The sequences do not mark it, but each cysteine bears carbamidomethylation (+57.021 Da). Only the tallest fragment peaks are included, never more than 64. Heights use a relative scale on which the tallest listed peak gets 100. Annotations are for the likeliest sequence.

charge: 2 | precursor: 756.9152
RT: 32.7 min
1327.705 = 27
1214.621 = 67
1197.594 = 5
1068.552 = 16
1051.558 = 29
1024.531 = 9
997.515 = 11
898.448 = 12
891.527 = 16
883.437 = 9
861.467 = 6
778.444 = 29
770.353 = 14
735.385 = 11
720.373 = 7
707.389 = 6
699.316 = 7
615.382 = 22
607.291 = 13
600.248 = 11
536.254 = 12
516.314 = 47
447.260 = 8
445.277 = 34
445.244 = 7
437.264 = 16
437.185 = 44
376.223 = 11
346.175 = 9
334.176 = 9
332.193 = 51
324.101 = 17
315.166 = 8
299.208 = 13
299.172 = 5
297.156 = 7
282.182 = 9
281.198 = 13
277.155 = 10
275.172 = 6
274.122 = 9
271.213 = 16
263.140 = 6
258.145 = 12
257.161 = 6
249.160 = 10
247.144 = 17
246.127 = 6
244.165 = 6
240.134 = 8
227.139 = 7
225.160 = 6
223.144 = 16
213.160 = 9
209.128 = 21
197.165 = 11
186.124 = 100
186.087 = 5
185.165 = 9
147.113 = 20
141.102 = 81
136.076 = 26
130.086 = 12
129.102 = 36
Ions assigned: 129.10 y1-H2O; 136.08 imm(Y); 147.11 y1; 130.09 y1-NH3; 376.22 b3; 1024.53 y10; 213.16 b2; 185.17 a2; 227.14 y2-NH3; 861.47 y9; 244.17 y2
Match: LVYIYTSGTTGLPK
Reliability: 90%
Modifications: none
Formula: C71H113N15O21
Calculated mass: 1511.8235 Da
Cleavages seen: 6 of 13
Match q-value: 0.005
Order not shown by the fragments: L1-V2, T6-L12

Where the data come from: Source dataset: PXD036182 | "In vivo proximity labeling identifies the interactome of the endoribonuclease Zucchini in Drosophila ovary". Biological source: Drosophila melanogaster. TurboID proximity labeling in Drosophila ovaries was used to map the proximal proteome of the piRNA biogenesis endoribonuclease Zucchini (Zuc). Biotinylated peptides from ovaries expressing Zuc-TurboID were compared with a control TurboID construct, here a nuclear export signal (NES) TurboID. Experimental condition: material: ovary; genotype: transgenic Zucchini-TurboID; treatment: bait: Zucchini-TurboID; extract: streptavidin-enriched biotinylated peptides. Digestion enzyme: trypsin. Acquisition details: instrument Orbitrap Eclipse, fragmentation HCD.